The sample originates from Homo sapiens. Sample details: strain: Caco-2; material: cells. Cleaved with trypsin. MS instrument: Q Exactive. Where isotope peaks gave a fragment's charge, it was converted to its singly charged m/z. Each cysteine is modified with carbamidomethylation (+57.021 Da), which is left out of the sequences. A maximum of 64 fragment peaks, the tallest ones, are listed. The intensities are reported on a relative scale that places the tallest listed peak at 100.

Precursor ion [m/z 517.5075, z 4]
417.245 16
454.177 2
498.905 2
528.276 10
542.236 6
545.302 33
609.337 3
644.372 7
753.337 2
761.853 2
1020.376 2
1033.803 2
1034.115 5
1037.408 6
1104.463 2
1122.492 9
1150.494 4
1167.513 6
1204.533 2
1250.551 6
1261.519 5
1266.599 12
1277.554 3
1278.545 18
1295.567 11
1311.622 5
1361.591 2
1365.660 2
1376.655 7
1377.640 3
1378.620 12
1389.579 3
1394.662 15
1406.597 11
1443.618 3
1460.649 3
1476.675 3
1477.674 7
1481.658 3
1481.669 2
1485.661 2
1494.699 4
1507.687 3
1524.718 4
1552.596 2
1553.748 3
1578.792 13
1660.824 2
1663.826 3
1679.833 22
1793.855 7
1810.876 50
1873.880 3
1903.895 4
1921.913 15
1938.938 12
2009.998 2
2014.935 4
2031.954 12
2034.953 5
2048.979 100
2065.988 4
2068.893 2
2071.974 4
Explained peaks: none made
Top hit: unassigned
Measured neutral mass: 2066.001 Da